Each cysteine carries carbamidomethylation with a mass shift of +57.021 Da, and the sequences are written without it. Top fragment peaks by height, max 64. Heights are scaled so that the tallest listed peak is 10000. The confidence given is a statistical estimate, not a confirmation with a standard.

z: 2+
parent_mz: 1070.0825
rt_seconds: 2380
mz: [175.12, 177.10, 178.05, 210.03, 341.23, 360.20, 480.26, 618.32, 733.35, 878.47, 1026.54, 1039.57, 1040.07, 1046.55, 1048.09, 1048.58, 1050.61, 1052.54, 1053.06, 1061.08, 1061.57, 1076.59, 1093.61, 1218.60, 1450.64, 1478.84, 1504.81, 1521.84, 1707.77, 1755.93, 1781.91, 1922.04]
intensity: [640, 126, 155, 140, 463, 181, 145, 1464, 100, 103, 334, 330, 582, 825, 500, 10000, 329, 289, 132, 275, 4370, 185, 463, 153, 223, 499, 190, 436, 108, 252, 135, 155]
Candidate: [Carbamyl]-ALRPQIAKGDISIDLNSER, 0.20; ALRPQIAK[Carbamyl]GDISIDLNSER, 0.15
Positional isomers that this scan does not fully resolve.
Matched peaks for the leading candidate: y(1) = 175.12, y(5) = 618.32, y(6) = 733.35, y(16)^2 = 878.47, y(9) = 1046.55, prec-H2O^2 = 1061.08, prec-NH3^2 = 1061.57, b(10)-NH3 = 1076.59, b(10) = 1093.61, y(11) = 1218.60, b(14)-NH3 = 1504.81, b(14) = 1521.84, y(16) = 1755.93

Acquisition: Sample from Candidatus Nitrospira inopinata. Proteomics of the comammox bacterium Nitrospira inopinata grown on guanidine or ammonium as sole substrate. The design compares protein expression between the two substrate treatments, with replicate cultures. Enzymatic digestion was performed using trypsin. Instrument: Q Exactive HF; fragmentation: HCD.